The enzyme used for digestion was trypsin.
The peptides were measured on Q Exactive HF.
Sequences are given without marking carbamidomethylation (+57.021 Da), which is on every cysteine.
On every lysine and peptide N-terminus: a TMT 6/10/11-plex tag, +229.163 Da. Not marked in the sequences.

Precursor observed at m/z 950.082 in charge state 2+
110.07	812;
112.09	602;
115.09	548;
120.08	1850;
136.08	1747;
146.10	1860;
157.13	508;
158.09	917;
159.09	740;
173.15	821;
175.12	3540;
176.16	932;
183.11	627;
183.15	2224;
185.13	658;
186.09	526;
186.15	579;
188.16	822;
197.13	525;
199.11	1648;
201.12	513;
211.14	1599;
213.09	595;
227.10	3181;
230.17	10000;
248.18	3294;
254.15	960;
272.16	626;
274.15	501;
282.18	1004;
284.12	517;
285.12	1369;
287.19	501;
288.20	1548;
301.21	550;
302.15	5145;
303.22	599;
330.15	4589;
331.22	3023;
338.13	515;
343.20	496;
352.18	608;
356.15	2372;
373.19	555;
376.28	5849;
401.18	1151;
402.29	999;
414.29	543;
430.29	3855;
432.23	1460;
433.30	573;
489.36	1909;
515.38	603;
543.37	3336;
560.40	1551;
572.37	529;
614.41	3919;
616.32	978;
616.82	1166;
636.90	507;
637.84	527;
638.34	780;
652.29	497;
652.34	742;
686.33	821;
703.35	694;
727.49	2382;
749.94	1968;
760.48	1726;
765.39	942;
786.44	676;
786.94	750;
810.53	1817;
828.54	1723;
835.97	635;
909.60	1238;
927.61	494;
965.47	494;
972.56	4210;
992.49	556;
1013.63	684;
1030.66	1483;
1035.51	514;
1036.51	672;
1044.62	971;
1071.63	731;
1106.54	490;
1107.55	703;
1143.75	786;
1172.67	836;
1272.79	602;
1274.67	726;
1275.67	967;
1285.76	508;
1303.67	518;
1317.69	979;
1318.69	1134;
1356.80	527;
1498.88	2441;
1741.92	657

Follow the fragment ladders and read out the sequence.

For precursor m/z 950.082 and charge 2+: neutral mass 1898.149 Da.

y ladder, read from the C-terminal end, beginning with water plus a proton (19.018):
y1 376.28: +357.26 = K(+229.16)
y2 489.36: +113.08 = L/I
y3 560.40: +71.04 = A
y5 760.48: +200.08 = a gap that fits A + E (order open)
y7 972.56: +212.08 = a gap that fits D + P (order open)
y8 1071.63: +99.07 = V
y9 1172.67: +101.04 = T
y10 1285.76: +113.09 = L/I
y11 1356.80: +71.04 = A
From: last y ion; to: whole peptide (MH+); difference: 542.36 = residues not identified by this step

The b series goes from the N-terminus, and its starting value is a proton (1.007):
b1 331.22: +330.21 = T with the terminal +229.16
b2 430.29: +99.07 = V
b3 543.37: +113.08 = L/I
b4 614.41: +71.04 = A
b5 727.49: +113.08 = L/I
b6 828.54: +101.05 = T
b7 927.61: +99.07 = V

Together the steps give TVLALTV[gap 212.08][gap 200.08]ALK, with each open stretch written as its mass. Mass does not tell L from I, so L stands for either.

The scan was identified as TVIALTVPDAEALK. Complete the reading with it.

212.08: PD, 212.080 by calculation
200.08: AE, 200.080 by calculation
The whole peptide comes to 1898.149 Da, against 1898.149 measured.

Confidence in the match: confident
Peak identities:
- y1 +K, 376.28
- y2 +L, 489.36
- y3 +A, 560.40
- y5 +AE, 760.48
- y7 +PD, 972.56
- y8 +V, 1071.63
- y9 +T, 1172.67
- y10 +L, 1285.76
- y11 +A, 1356.80
- b1 +T, 331.22
- b2 +V, 430.29
- b3 +I, 543.37
- b4 +A, 614.41
- b5 +L, 727.49
- b6 +T, 828.54
- b7 +V, 927.61
- b6-H2O, 810.53
- b7-H2O, 909.60
- a1, 303.22
- a2, 402.29
- a3, 515.38
- int(PDA), 284.12
- intact tag, 230.17